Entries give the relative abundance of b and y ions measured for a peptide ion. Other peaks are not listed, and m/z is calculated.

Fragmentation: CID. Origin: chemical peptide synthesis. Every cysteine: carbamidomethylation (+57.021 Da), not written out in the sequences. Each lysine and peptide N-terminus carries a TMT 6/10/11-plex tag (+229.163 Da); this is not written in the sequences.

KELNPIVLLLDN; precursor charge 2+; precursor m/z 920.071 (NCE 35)
BEGIN PEAKS
  361.17;2 <y3>
  474.26;2 <y4>
  577.37;20 <b6²⁺>
  587.43;6 <b1>
  626.91;50 <b7²⁺>
  683.45;100 <b8²⁺>
  686.41;2 <y6>
  716.47;3 <b2>
  739.99;88 <b9²⁺>
  796.53;21 <b10²⁺>
  829.55;5 <b3>
  854.04;67 <b11²⁺>
  896.55;5 <y8>
  943.60;14 <b4>
  1153.73;9 <b6>
  1252.71;21 <y11>
  1365.89;10 <b8>
  1478.97;4 <b9>
END PEAKS

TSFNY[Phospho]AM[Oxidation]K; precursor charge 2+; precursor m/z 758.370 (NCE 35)
BEGIN PEAKS
  331.22;53 <b1>
  376.28;95 <y1>
  418.25;35 <b2>
  419.19;7 <y4²⁺>
  523.31;20 <y2>
  549.75;1 <y6²⁺>
  565.32;24 <b3>
  593.26;13 <y7²⁺>
  594.35;18 <y3>
  679.36;100 <b4>
  837.38;20 <y4>
  922.39;21 <b5>
  951.42;37 <y5>
  993.43;22 <b6>
  1098.49;50 <y6>
  1140.46;64 <b7>
  1185.52;73 <y7>
END PEAKS

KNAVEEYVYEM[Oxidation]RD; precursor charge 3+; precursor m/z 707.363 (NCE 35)
BEGIN PEAKS
  386.76;30 <b3²⁺>
  436.29;20 <b4²⁺>
  437.18;20 <y3>
  500.81;30 <b5²⁺>
  565.33;50 <b6²⁺>
  566.22;30 <y4>
  646.87;90 <b7²⁺>
  674.79;10 <y10²⁺>
  696.40;40 <b8²⁺>
  729.29;10 <y5>
  777.93;30 <b9²⁺>
  828.36;10 <y6>
  842.45;100 <b10²⁺>
END PEAKS

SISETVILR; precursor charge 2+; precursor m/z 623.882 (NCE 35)
BEGIN PEAKS
  175.12;2 <y1>
  288.20;5 <y2>
  317.20;26 <b1>
  365.73;12 <y6²⁺>
  401.29;8 <y3>
  430.29;19 <b2>
  500.36;6 <y4>
  517.32;14 <b3>
  601.40;100 <y5>
  646.36;43 <b4>
  730.45;13 <y6>
  747.41;40 <b5>
  817.48;47 <y7>
  846.48;90 <b6>
  930.56;35 <y8>
  959.56;91 <b7>
  1072.65;44 <b8>
END PEAKS

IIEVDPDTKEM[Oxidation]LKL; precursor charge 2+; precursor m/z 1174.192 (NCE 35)
BEGIN PEAKS
  343.25;3 <b1>
  456.34;6 <b2>
  489.36;3 <y2>
  585.38;17 <b3>
  602.44;1 <y3>
  668.92;8 <y7²⁺>
  684.45;10 <b4>
  749.48;3 <y4>
  774.96;31 <y9²⁺>
  799.48;100 <b5>
  832.47;1 <y10²⁺>
  873.47;3 <b11²⁺>
  878.52;1 <y5>
  882.00;2 <y11²⁺>
  896.53;1 <b6>
  930.02;1 <b12²⁺>
  946.53;2 <y12²⁺>
  1003.07;3 <y13²⁺>
  1011.56;24 <b7>
  1108.64;18 <b13²⁺>
  1112.60;2 <b8>
  1336.83;15 <y7>
  1451.85;1 <y8>
  1469.86;1 <b9>
  1548.91;49 <y9>
  1598.90;4 <b10>
  1663.93;5 <y10>
  1763.00;2 <y11>
  1892.05;2 <y12>
END PEAKS

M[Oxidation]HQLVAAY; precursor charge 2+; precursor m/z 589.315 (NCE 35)
BEGIN PEAKS
  182.08;2 <y1>
  253.12;2 <y2>
  324.16;2 <y3>
  378.21;21 <b4²⁺>
  423.22;2 <y4>
  427.74;44 <b5²⁺>
  463.26;100 <b6²⁺>
  498.78;83 <b7²⁺>
  514.26;3 <b2>
  642.32;2 <b3>
  755.41;6 <b4>
  854.48;10 <b5>
  925.51;2 <b6>
END PEAKS

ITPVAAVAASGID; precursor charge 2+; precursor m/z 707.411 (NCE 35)
BEGIN PEAKS
  391.18;33 <y4>
  462.22;33 <y5>
  533.26;67 <y6>
  632.33;67 <y7>
  782.50;33 <b6>
  881.57;100 <b7>
  952.60;67 <b8>
  1023.64;100 <b9>
  1071.57;33 <y12>
END PEAKS

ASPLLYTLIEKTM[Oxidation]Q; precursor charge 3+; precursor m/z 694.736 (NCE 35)
BEGIN PEAKS
  294.11;7 <y2>
  376.71;1 <y4²⁺>
  395.16;11 <y3>
  441.23;3 <y5²⁺>
  497.78;4 <y6²⁺>
  554.32;4 <y7²⁺>
  598.38;3 <b4>
  604.84;3 <y8²⁺>
  711.46;7 <b5>
  752.42;19 <y4>
  844.52;100 <b11²⁺>
  874.52;5 <b6>
  881.46;23 <y5>
  895.05;75 <b12²⁺>
  968.57;58 <b13²⁺>
  975.57;4 <b7>
  994.54;9 <y6>
  1088.66;5 <b8>
  1107.63;2 <y7>
  1201.74;1 <b9>
END PEAKS

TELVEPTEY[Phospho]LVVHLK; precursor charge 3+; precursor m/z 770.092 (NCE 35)
BEGIN PEAKS
  245.18;2 <y2²⁺>
  313.71;20 <y3²⁺>
  331.22;8 <b1>
  363.25;10 <y4²⁺>
  376.28;100 <y1>
  412.78;7 <y5²⁺>
  460.26;7 <b2>
  469.32;7 <y6²⁺>
  489.36;68 <y2>
  573.34;15 <b3>
  590.84;15 <y7²⁺>
  626.42;63 <y3>
  655.36;19 <y8²⁺>
  672.41;37 <b4>
  705.88;25 <y9²⁺>
  725.49;93 <y4>
  754.41;80 <y10²⁺>
  801.46;90 <b5>
  818.93;11 <y11²⁺>
  824.56;18 <y5>
  868.47;12 <y12²⁺>
  898.51;6 <b6>
  910.46;43 <b13²⁺>
  925.01;10 <y13²⁺>
  937.64;7 <y6>
  967.00;18 <b14²⁺>
  989.53;3 <y14²⁺>
  999.56;13 <b7>
  1128.60;14 <b8>
  1180.67;9 <y7>
  1309.71;4 <y8>
  1371.63;10 <b9>
  1410.76;2 <y9>
  1484.71;5 <b10>
  1583.78;7 <b11>
  1682.85;7 <b12>
END PEAKS

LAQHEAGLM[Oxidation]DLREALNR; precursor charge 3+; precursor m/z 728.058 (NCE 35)
BEGIN PEAKS
  436.26;100 <y7²⁺>
  473.28;11 <y4>
  656.33;22 <b10²⁺>
  679.41;11 <b4>
  687.86;22 <y12²⁺>
  712.87;11 <b11²⁺>
  808.45;11 <b5>
  855.45;11 <b13²⁺>
  920.46;11 <y16²⁺>
  1004.53;11 <b16²⁺>
  1311.66;11 <b10>
END PEAKS